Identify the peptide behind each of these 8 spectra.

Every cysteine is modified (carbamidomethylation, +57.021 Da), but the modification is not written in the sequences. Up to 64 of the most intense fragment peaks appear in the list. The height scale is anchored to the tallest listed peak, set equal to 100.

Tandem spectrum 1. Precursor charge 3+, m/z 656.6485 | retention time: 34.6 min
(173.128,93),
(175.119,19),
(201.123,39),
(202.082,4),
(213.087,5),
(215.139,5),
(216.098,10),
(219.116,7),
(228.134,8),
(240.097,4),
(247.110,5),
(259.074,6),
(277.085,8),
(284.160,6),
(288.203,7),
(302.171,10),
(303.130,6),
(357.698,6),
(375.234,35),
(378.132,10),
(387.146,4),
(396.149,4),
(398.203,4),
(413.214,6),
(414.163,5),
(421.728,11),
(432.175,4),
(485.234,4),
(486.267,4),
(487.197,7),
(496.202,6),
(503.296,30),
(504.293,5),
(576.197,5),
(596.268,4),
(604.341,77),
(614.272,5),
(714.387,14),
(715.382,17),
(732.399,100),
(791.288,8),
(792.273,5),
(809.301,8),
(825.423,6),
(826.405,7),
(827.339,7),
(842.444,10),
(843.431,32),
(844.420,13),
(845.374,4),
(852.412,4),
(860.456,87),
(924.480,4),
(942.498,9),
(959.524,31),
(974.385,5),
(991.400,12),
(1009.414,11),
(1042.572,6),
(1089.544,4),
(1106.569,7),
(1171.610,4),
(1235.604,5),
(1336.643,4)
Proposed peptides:
1) SLTNSETEM(+15.99)VQQTQSLR | 99%
Neutral mass: 1966.924 Da
Fragment assignments: [(173.128, "a2"), (175.119, "y1"), (201.123, "b2"), (202.082, "NS internal"), (215.139, "LT internal"), (216.098, "TN internal"), (219.116, "M(+15.99)V-CO internal"), (228.134, "VQ internal"), (247.110, "M(+15.99)V internal"), (259.074, "EM(+15.99)-H2O internal"), (277.085, "EM(+15.99) internal"), (284.160, "b3-H2O"), (288.203, "y2"), (302.171, "b3"), (303.130, "TNS internal"), (357.698, "y6-H2O^2"), (375.234, "y3"), (378.132, "TEM(+15.99) internal"), (398.203, "b4-H2O"), (421.728, "y7-H2O^2"), (432.175, "TNSE internal"), (485.234, "b5-H2O"), (486.267, "y4-NH3"), (503.296, "y4"), (604.341, "y5"), (614.272, "b6-H2O"), (714.387, "y6-H2O"), (732.399, "y6"), (842.444, "y7-H2O"), (843.431, "y7-NH3"), (860.456, "y7"), (942.498, "y8-NH3"), (959.524, "y8"), (991.400, "b9-H2O"), (1009.414, "b9"), (1089.544, "y9-NH3"), (1106.569, "y9"), (1171.610, "y10-CH4SO"), (1235.604, "y10"), (1336.643, "y11")]

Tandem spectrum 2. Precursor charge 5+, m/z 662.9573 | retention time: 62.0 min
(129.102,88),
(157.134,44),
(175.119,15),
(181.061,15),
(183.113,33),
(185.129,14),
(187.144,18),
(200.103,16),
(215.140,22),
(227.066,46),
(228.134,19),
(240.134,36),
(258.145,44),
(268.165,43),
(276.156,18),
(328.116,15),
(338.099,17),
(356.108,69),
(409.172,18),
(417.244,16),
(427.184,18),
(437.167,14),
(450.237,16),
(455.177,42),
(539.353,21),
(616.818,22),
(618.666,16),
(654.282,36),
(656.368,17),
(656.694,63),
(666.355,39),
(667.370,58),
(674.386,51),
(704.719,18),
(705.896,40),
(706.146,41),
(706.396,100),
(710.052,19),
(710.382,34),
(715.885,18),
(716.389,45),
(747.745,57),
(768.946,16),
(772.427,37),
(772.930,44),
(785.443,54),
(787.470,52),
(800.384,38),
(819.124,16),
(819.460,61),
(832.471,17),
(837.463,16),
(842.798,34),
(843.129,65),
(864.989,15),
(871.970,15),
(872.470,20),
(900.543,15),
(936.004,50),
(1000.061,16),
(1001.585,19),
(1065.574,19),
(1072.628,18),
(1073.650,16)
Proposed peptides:
1) EDEVQAIATLIEKQAQIVVKPRMVSEEEK | 90%
Neutral mass: 3309.750 Da
Fragment assignments: [(129.102, "y1-H2O"), (227.066, "b2-H2O"), (258.145, "y2-H2O"), (276.156, "y2"), (356.108, "b3-H2O"), (455.177, "b4-H2O"), (616.818, "y10^2"), (654.282, "b6-H2O"), (666.355, "y11^2"), (710.052, "y18^3"), (710.382, "y18^3 iso1"), (715.885, "y12^2"), (747.745, "y19^3"), (772.427, "y13^2"), (772.930, "y13^2 iso1"), (785.443, "y20^3"), (819.124, "y21^3"), (842.798, "y22^3"), (843.129, "y22^3 iso1"), (871.970, "y15^2"), (872.470, "y15^2 iso1"), (936.004, "y16^2"), (1000.061, "y17^2")]

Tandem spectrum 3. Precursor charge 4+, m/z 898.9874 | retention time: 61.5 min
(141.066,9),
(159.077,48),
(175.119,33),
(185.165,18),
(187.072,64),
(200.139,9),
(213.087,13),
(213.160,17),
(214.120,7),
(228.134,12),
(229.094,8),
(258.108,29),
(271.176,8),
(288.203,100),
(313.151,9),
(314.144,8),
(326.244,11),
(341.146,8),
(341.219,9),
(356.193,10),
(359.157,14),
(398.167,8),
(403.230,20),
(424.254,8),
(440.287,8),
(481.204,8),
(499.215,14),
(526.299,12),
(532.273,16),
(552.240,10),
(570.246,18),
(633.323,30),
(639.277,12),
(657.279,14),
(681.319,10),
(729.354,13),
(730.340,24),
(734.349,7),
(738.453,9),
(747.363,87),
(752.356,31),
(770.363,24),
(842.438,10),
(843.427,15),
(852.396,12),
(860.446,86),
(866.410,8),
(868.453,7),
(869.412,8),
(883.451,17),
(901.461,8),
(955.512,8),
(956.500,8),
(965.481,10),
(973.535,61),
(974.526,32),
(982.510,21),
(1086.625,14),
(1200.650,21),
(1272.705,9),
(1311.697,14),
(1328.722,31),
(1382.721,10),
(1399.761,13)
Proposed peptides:
1) DAATGTASIIVNNEGQNIIVIVAGANLLLNTEDLR | 90%
Neutral mass: 3591.920 Da
Fragment assignments: [(159.077, "a2"), (175.119, "y1"), (185.165, "IV-CO internal"), (187.072, "b2"), (200.139, "NI-CO internal"), (213.160, "IV internal"), (214.120, "VN internal"), (228.134, "NI internal"), (229.094, "NN internal"), (258.108, "b3"), (271.176, "y2-NH3"), (288.203, "y2"), (314.144, "AGAN internal"), (326.244, "IIV internal"), (341.146, "b4-H2O"), (341.219, "NII internal"), (356.193, "QNI internal"), (359.157, "b4"), (398.167, "b5-H2O"), (403.230, "y3"), (440.287, "IIVN internal"), (499.215, "b6-H2O"), (532.273, "y4"), (570.246, "b7-H2O"), (633.323, "y5"), (657.279, "b8-H2O"), (729.354, "y6-H2O"), (730.340, "y6-NH3"), (747.363, "y6"), (770.363, "b9-H2O"), (842.438, "y7-H2O"), (843.427, "y7-NH3"), (860.446, "y7"), (883.451, "b10-H2O"), (901.461, "b10"), (955.512, "y8-H2O"), (956.500, "y8-NH3"), (973.535, "y8"), (982.510, "b11-H2O"), (1086.625, "y9"), (1200.650, "y10"), (1311.697, "y12-NH3"), (1328.722, "y12"), (1382.721, "y13-NH3"), (1399.761, "y13")]

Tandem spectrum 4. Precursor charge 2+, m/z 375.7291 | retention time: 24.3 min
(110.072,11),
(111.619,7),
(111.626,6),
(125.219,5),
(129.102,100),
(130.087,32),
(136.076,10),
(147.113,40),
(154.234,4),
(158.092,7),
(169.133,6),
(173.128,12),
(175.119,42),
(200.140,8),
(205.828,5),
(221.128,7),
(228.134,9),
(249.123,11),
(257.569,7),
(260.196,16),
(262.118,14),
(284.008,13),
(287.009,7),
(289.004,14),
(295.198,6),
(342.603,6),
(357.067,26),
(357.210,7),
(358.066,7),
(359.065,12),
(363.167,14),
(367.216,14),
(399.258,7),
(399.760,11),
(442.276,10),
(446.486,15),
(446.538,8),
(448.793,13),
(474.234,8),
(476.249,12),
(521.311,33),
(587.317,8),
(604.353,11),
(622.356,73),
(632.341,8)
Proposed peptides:
1) KTFNIK | 95%
Neutral mass: 749.444 Da
Fragment assignments: [(129.102, "y1-H2O"), (130.087, "y1-NH3"), (147.113, "y1"), (260.196, "y2"), (357.210, "y3-NH3"), (363.167, "TFN internal"), (367.216, "prec-NH3^2"), (474.234, "b4-NH3"), (476.249, "TFNI internal"), (521.311, "y4"), (587.317, "b5-NH3"), (604.353, "b5"), (622.356, "y5")]

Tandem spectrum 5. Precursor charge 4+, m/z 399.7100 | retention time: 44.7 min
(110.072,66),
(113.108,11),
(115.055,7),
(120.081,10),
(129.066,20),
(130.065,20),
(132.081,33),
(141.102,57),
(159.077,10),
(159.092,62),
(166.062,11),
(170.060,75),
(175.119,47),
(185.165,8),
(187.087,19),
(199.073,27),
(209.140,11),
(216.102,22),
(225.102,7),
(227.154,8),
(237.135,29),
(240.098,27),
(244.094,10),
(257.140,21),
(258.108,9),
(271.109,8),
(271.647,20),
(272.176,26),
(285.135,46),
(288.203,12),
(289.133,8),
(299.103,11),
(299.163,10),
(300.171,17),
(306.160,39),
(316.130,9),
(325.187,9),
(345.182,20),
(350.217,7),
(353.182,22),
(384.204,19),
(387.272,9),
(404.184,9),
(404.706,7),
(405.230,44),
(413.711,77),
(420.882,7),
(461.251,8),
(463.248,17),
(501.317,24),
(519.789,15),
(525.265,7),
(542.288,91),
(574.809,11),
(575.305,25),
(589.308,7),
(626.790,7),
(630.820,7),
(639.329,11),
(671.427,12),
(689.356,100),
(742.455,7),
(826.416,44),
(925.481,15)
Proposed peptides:
1) LWEQ(+0.98)LVHFHVMR | 98%
Neutral mass: 1594.811 Da
Fragment assignments: [(110.072, "imm H"), (120.081, "imm F"), (159.092, "imm W"), (175.119, "y1"), (209.140, "VH-CO internal"), (237.135, "VH internal"), (257.140, "HF-CO internal"), (271.647, "y4^2"), (272.176, "a2"), (285.135, "HF internal"), (289.133, "y2-NH3"), (300.171, "b2"), (306.160, "y2"), (316.130, "WE internal"), (345.182, "y5^2"), (350.217, "LVH internal"), (384.204, "VHF internal"), (405.230, "y3"), (413.711, "y6^2"), (463.248, "y7^2"), (519.789, "y8^2"), (525.265, "y4-NH3"), (542.288, "y4"), (689.356, "y5"), (826.416, "y6"), (925.481, "y7")]

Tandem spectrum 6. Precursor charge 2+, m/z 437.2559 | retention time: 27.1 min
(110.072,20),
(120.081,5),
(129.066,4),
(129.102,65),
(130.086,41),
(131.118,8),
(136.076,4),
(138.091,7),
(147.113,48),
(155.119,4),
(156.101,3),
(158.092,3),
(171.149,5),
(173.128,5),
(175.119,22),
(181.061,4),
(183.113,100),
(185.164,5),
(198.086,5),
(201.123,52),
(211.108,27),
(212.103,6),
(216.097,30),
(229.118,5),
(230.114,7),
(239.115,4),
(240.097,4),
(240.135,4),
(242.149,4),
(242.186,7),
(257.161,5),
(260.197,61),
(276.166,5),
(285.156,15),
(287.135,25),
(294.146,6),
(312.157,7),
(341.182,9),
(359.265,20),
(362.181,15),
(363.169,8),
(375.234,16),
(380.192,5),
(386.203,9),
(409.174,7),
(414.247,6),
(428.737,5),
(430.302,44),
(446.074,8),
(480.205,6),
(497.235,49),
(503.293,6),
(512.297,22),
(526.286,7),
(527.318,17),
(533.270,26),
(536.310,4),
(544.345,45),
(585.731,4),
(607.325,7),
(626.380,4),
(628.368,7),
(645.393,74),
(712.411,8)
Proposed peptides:
1) Q(+0.98)VTNAVLK | 99%
Neutral mass: 872.497 Da
Fragment assignments: [(129.102, "y1-H2O"), (130.086, "y1-NH3"), (147.113, "y1"), (198.086, "TN-H2O internal"), (201.123, "a2"), (211.108, "b2-H2O"), (216.097, "TN internal"), (229.118, "b2"), (242.186, "y2-H2O"), (260.197, "y2"), (285.156, "NAV internal"), (287.135, "TNA internal"), (312.157, "b3-H2O"), (359.265, "y3"), (386.203, "VTNA internal"), (430.302, "y4"), (497.235, "b5-H2O"), (527.318, "y5-NH3"), (544.345, "y5"), (628.368, "y6-NH3"), (645.393, "y6")]

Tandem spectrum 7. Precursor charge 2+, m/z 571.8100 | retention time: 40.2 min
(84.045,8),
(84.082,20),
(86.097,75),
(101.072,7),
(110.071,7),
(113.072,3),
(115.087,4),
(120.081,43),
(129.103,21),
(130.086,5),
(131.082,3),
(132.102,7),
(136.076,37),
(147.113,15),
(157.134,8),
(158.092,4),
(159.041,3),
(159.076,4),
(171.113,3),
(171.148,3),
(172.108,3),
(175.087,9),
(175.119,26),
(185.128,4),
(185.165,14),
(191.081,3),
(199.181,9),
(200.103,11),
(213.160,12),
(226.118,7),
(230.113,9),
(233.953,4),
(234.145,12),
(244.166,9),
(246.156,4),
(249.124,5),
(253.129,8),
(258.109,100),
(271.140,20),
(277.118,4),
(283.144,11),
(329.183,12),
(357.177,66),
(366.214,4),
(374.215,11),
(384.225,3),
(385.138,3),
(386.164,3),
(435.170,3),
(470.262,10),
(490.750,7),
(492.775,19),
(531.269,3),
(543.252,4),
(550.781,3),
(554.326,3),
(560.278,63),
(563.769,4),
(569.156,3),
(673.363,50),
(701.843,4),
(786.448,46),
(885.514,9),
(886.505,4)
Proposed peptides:
1) (+43.01)-DVVLIGEQAR | 99%
Neutral mass: 1141.605 Da
Fragment assignments: [(84.045, "imm E-H2O"), (86.097, "imm L/I"), (101.072, "imm Q"), (158.092, "y1-NH3"), (159.041, "b1"), (171.113, "IG internal"), (172.108, "QA-CO internal"), (175.119, "y1"), (185.165, "VL-CO internal"), (200.103, "QA internal"), (213.160, "VL internal"), (230.113, "a2"), (246.156, "y2"), (258.109, "b2"), (329.183, "a3"), (357.177, "b3"), (374.215, "y3"), (470.262, "b4"), (543.252, "y5-NH3"), (560.278, "y5"), (673.363, "y6"), (786.448, "y7"), (885.514, "y8")]

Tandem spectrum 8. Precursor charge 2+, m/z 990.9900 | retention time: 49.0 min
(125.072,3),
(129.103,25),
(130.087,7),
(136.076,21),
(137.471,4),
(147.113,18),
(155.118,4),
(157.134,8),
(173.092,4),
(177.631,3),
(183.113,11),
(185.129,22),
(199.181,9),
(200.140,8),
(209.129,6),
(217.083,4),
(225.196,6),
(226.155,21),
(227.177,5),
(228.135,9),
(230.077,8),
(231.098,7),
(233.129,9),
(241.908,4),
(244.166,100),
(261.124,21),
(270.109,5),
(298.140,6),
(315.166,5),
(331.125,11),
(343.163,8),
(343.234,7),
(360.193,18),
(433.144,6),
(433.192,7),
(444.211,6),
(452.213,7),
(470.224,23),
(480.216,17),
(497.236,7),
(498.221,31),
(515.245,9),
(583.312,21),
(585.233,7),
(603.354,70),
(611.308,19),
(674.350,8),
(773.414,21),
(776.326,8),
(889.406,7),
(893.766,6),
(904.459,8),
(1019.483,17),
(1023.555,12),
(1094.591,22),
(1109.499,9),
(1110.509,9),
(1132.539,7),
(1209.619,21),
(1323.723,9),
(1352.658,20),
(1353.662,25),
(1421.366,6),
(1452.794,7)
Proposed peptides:
1) LATDNIGYIDWDPYVPK as its M+1 isotope | 90%
Neutral mass: 1979.965 Da (M+1 peak)
Fragment assignments: [(129.103, "y1-H2O"), (130.087, "y1-NH3"), (136.076, "imm Y"), (147.113, "y1"), (157.134, "a2"), (173.092, "AT internal"), (185.129, "b2"), (200.140, "NI-CO internal"), (217.083, "TD internal"), (226.155, "y2-H2O"), (228.135, "NI internal"), (230.077, "DN internal"), (233.129, "PY-CO internal"), (244.166, "y2"), (261.124, "PY internal"), (331.125, "TDN internal"), (343.163, "DNI internal"), (343.234, "y3"), (360.193, "PYV internal"), (444.211, "TDNI internal"), (497.236, "b5-H2O"), (498.221, "b5-NH3"), (515.245, "b5"), (603.354, "y5"), (611.308, "b6-NH3"), (904.459, "y7"), (1019.483, "y8"), (1352.658, "y11"), (1353.662, "y11 iso1")]

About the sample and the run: The sample was prepared from Homo sapiens. Enzymatic digestion was performed using trypsin. Fragmentation | HCD.